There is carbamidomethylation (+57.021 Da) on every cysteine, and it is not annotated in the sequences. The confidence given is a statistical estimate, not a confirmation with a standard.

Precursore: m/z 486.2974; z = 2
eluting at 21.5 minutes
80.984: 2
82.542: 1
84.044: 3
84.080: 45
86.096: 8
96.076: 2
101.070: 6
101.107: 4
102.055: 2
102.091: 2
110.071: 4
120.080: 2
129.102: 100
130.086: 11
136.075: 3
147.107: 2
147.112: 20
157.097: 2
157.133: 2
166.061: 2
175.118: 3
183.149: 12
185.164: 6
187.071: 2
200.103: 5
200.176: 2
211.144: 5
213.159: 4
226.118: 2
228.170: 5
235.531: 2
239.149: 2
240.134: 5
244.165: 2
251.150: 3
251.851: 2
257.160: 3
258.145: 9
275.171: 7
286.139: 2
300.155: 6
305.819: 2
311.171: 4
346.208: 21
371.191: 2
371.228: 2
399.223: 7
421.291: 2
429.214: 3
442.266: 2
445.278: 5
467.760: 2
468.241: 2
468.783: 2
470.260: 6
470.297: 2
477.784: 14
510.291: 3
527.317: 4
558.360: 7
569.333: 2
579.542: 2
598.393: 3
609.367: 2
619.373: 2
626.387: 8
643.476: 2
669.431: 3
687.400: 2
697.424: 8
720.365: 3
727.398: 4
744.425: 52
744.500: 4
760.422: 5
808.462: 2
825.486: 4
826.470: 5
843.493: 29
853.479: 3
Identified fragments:
* 147.112 = y1 +K
* 275.171 = y2 +Q
* 346.208 = y3 +A
* 445.278 = y4 +V
* 558.360 = y5 +L
* 687.400 = y6 +E
* 744.425 = y7 +G
* 843.493 = y8 +V
* 228.170 = b2 +KV
* 527.317 = b5 +GEL
* 626.387 = b6 +V
* 697.424 = b7 +A
* 825.486 = b8 +Q
* 129.102 = y1-H2O
* 130.086 = y1-NH3
* 257.160 = y2-H2O
* 258.145 = y2-NH3
* 727.398 = y7-NH3
* 826.470 = y8-NH3
* 211.144 = b2-NH3
* 510.291 = b5-NH3
* 808.462 = b8-NH3
* 101.107 = a1
* 200.176 = a2
* 598.393 = a6
* 669.431 = a7
* 477.784 = precursor-NH3^2
* 157.097 = int(VG)
* 185.164 = int(LV-CO)
* 187.071 = int(GE)
* 200.103 = int(AQ)
* 213.159 = int(LV)
* 286.139 = int(VGE)
* 300.155 = int(GEL)
* 399.223 = int(VGEL)
* 84.044 = imm E-H2O
* 84.080 = imm K-NH3
* 86.096 = imm L/I
* 101.070 = imm Q
* 102.055 = imm E
Likeliest peptide: KVGELVAQK
Reliability: 0.99
Modified residues: none
Error: -0.9 ppm
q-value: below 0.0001
From protein: Large ribosomal subunit protein uL18 (rplR, A0A2D3NDF7)
Taxon: Prevotella intermedia
Stretches of unproven order: none

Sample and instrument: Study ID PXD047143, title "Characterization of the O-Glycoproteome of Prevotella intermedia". Biological source: Prevotella intermedia ATCC 25611 = DSM 20706. Experimental condition: strain: ATCC 25611. Enzyme: trypsin. For these measurements the instrument was Orbitrap Fusion Lumos.